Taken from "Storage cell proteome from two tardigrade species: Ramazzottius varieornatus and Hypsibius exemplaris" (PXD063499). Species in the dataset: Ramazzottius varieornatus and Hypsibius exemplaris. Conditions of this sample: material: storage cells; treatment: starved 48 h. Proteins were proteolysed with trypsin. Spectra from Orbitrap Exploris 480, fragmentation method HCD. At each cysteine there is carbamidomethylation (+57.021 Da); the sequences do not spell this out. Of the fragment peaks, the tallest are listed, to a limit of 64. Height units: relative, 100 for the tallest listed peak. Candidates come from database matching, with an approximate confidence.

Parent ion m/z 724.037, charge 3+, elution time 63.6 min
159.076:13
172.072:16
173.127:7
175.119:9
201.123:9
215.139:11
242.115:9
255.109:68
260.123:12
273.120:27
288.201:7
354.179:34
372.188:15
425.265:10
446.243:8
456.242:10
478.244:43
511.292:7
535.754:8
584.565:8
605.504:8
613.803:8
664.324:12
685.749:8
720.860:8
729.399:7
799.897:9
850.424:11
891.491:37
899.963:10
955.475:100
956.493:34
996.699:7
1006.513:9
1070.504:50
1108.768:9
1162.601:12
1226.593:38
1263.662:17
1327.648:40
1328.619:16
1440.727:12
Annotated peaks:
| m/z | ion |
|---|---|
| 175.119 | y1 |
| 288.201 | y2 |
| 425.265 | y3 |
| 955.475 | y8 |
| 478.244 | y8^2+ |
| 1070.504 | y9 |
| 535.754 | y9^2+ |
| 1226.593 | y11 |
| 613.803 | y11^2+ |
| 1327.648 | y12 |
| 664.324 | y12^2+ |
| 1440.727 | y13 |
| 720.860 | y13^2+ |
| 799.897 | y15^2+ |
| 850.424 | y16^2+ |
| 899.963 | y17^2+ |
| 172.072 | b2 |
| 273.120 | b3 |
| 372.188 | b4 |
| 446.243 | y8-CH4SO^2+ |
| 1006.513 | y9-CH4SO |
| 1162.601 | y11-CH4SO |
| 255.109 | b3-H2O |
| 354.179 | b4-H2O |
| 159.076 | internal GT |
| 173.127 | internal TV-CO |
| 201.123 | internal TV |
| 215.139 | internal TI |
| 242.115 | internal TGT-H2O |
| 260.123 | internal TGT |
Candidate: NGTVVTGTITGVDPAM(ox)NTHLR 0.99
PTMs: oxidation on M16 | Formula: C90H152N28O32S | Calculated mass: 2169.0848 Da | Bond coverage: 13 of 20 | Protein match: Small nuclear ribonucleoprotein Sm D1 (RvY_15234-1, A0A1D1VVT9) | Location: 21-41 | Organism: Ramazzottius varieornatus | Observed mass: 2169.089 Da | Residues whose order the peaks leave open: N1-G2, G7-T8, G11-V12, P14-T18